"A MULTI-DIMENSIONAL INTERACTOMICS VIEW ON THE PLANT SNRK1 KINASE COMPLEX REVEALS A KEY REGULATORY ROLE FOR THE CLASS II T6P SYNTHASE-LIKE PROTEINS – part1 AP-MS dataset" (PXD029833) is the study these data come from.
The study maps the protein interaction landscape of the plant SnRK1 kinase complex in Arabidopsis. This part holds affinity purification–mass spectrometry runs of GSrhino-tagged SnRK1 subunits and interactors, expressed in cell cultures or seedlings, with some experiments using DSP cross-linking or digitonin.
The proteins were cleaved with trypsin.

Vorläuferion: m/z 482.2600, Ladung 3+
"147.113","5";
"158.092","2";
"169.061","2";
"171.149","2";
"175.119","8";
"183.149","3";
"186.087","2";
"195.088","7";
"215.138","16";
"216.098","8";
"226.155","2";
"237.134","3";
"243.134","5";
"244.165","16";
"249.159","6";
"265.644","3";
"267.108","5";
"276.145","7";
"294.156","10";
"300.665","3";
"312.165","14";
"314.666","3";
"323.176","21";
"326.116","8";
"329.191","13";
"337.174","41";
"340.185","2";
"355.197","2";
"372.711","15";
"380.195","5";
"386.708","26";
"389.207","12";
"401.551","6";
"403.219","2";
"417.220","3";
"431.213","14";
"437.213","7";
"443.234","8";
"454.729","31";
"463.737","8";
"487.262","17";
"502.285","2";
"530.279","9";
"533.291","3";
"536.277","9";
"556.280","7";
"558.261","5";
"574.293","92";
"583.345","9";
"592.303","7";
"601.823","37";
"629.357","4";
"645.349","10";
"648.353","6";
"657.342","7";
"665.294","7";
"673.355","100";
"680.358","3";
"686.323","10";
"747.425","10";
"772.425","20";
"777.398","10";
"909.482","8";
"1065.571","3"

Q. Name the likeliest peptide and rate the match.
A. LEHGVHVVSGTPGR
Confidence: very high, 99%
Not ruled out: -

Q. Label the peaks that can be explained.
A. y1-NH3+ 158.092; y1+ 175.119; int HG 195.088; a2+ 215.138; int VH 237.134; b2+ 243.134; int EH 267.108; int HGV 294.156; y3-NH3+ 312.165; y3+ 329.191; b6++ 337.174; b3+ 380.195; b7++ 386.708; y12+++ 401.551; int HGVH 431.213; b4+ 437.213; y5+ 487.262; y11++ 533.291; b5+ 536.277; y6-H2O+ 556.280; y6+ 574.293; y12++ 601.823; a6+ 645.349; y13-H2O++ 657.342; b6+ 673.355; b7+ 772.425; y9+ 909.482; y11+ 1065.571